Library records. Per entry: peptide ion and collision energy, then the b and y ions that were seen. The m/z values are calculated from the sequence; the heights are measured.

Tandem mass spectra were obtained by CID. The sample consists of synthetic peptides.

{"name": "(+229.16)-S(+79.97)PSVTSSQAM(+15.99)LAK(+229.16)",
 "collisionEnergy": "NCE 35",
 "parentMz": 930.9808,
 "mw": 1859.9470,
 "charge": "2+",
 "mz": [376.276,397.169,447.313,453.768,497.284,540.800,560.397,581.253,680.322,684.374,707.432,732.900,778.469,781.369,868.401,906.528,955.434,993.560,1080.592,1083.492,1154.529,1181.640,1280.708,1301.565,1367.740,1414.649,1464.793,1485.686],
 "i": [37,72,21,3,2,8,17,4,10,3,8,7,15,8,19,19,2,17,23,5,7,66,15,6,2,8,100,15],
 "ann": ["y1+","b1+","y2+","y6++","y7++","y8++","y3+","b3+","b4+","y11++","y4+","y12++","y5+","b5+","b6+","y6+","b7+","y7+","y8+","b8+","b9+","y9+","y10+","b10+","y11+","b11+","y12+","b12+"]}

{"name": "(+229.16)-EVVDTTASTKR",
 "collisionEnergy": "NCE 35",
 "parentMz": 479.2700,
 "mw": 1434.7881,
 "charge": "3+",
 "mz": [175.119,246.150,281.669,303.214,332.193,359.213,382.717,404.262,440.230,458.281,491.294,539.299,557.350,562.331,631.346,663.378,672.377,764.426,773.424,874.472,879.453,945.509],
 "i": [37,9,17,4,15,5,46,14,17,100,48,3,21,61,12,24,55,6,12,6,2,2],
 "ann": ["y1+","y4++","y5++","y2+","y6++","b1+","y7++","y3+","y8++","b2+","y4+","y10++","b3+","y5+","b10++","y6+","b4+","y7+","b5+","b6+","y8+","b7+"]}

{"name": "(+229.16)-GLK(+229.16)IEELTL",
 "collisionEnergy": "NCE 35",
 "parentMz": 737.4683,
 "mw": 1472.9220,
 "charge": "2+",
 "mz": [287.192,400.276,435.812,500.334,564.855,621.397,671.921,757.534,870.618,999.660,1074.661,1128.703,1187.745,1241.787],
 "i": [1,2,6,32,100,94,69,3,3,4,4,5,2,4],
 "ann": ["b1+","b2+","b4++","b5++","b6++","b7++","b8++","b3+","b4+","b5+","y7+","b6+","y8+","b7+"]}

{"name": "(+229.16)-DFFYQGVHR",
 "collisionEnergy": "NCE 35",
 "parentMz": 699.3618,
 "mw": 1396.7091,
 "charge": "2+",
 "mz": [312.178,345.197,411.246,453.733,468.268,492.266,527.267,596.326,612.306,639.334,759.390,802.397,906.458,930.456,987.477,1053.526,1086.546,1223.605],
 "i": [8,65,4,1,18,37,2,17,41,44,44,32,57,29,51,90,100,64],
 "ann": ["y2+","b1+","y3+","y7++","y4+","b2+","y8++","y5+","b8++","b3+","y6+","b4+","y7+","b5+","b6+","y8+","b7+","b8+"]}

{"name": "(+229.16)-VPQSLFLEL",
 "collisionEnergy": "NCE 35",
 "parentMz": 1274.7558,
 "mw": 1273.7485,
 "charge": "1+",
 "mz": [426.291,554.350,641.382,721.413,754.466,901.534,946.524,1014.619,1143.661],
 "i": [4,7,19,1,43,80,90,82,100],
 "ann": ["b2+","b3+","b4+","y6+","b5+","b6+","y8+","b7+","b8+"]}

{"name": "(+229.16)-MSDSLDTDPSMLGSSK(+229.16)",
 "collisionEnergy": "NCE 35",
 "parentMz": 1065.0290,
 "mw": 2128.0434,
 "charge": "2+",
 "mz": [361.211,376.276,448.243,463.308,550.340,563.270,607.361,650.302,720.445,763.386,851.486,878.413,884.927,938.518,979.460,1035.571,1094.487,1150.598,1251.645,1278.572,1366.672,1409.613,1479.756,1522.697,1566.788,1666.750,1681.815,1753.782,1768.847],
 "i": [2,13,3,2,4,20,8,8,6,22,3,31,1,2,3,100,72,4,18,1,5,2,1,3,10,1,2,3,1],
 "ann": ["b1+","y1+","b2+","y2+","y3+","b3+","y4+","b4+","y5+","b5+","y6+","b6+","y15++","y7+","b7+","y8+","b8+","y9+","y10+","b10+","y11+","b11+","y12+","b12+","y13+","b14+","y14+","b15+","y15+"]}